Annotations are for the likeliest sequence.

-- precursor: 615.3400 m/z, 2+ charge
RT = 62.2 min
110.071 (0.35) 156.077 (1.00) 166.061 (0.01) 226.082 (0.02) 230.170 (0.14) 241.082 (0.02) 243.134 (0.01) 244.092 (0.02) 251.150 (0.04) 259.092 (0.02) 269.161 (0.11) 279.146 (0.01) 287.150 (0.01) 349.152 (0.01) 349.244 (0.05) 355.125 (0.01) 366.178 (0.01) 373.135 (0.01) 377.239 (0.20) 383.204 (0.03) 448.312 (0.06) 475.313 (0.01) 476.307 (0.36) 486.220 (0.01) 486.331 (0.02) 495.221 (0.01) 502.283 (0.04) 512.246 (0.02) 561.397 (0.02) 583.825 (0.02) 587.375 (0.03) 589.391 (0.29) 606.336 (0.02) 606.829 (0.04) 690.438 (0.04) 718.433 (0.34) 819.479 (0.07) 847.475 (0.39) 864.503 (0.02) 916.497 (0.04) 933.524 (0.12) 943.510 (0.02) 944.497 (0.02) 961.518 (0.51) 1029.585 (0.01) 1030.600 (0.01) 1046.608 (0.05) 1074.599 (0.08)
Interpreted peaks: y1 156.077, y2 269.161, y3 383.204, y4 512.246, b1 377.239, b2 476.307, b3 589.391, b4 718.433, b5 847.475, b6 961.518, b7 1074.599, y2-H2O 251.150, y3-NH3 366.178, y4-NH3 495.221, b6-H2O 943.510, b6-NH3 944.497, a1 349.244, a2 448.312, a3 561.397, a4 690.438, a5 819.479, a6 933.524, a7 1046.608, parent-H2O 2+ 606.336, parent-NH3 2+ 606.829, EN-H2O internal 226.082, EE-H2O internal 241.082, IE internal 243.134, EN internal 244.092, EE internal 259.092, EEN-H2O internal 355.125, EEN internal 373.135, IEEN internal 486.220, immonium H 110.071, whole tag 230.170
Best hit: [+229.1629]-FVIEENLH
How sure: 99%
Modifications: a TMT 6/10/11-plex tag on the N-terminus
Chemical formula: C54[13C]4H89N12[15N]O16
Theoretical neutral mass: 1228.6655 Da
Explained intensity: 95%
Neutral mass: 1228.665 Da
Peptide ends: one end was not made by the enzyme

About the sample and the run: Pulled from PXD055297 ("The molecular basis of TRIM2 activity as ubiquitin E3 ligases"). Species in the dataset: Homo sapiens and Mus musculus. Sample conditions: method: TMT isobaric labelling, high pH reversed-phase fractionation, nanoLC-MS/MS DDA; fraction: fraction 10. Protease for the digest: trypsin. Peptides were fragmented with HCD.